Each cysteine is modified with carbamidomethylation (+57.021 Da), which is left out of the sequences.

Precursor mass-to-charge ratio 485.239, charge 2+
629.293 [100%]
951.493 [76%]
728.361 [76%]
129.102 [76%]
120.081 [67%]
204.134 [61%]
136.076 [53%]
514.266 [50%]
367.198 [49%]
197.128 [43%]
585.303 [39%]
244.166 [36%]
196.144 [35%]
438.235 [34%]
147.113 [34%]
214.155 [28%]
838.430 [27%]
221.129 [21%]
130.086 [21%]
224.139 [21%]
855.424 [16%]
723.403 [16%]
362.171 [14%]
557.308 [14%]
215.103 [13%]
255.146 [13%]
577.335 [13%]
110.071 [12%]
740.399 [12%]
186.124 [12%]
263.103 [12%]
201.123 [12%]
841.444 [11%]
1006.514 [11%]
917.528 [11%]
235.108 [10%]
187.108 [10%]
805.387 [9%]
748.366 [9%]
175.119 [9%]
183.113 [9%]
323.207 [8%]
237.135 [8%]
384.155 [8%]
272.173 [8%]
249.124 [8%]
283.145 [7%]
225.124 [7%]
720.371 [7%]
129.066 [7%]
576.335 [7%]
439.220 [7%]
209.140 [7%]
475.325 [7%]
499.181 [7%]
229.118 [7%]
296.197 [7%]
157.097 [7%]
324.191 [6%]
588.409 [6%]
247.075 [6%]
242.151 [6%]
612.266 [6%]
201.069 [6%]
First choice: MDFTNLTK (90%)
Modified residues: none
Calculated monoisotopic mass: 968.4637 Da
Share of listed intensity explained: 19%
Residues the ladder does not order: T4-T7
Peak assignments: y_1 +K = 147.113; y_5 = 576.335; y_6 +F = 723.403; y_7 +D = 838.430; b_2 +MD = 247.075; y_1-18 = 129.102; y_1-17 = 130.086; imm(F) = 120.081
Likely co-fragmented peptide: QLVDFYGK/2 at m/z 485.26, with y_2 = 204.134; b_2 = 242.151; y_3 = 367.198; y_4 = 514.266; y_5 = 629.293; y_6 = 728.361; y_7 = 841.444

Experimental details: For digestion, trypsin was used. What were the spectra measured on? Orbitrap Exploris 480.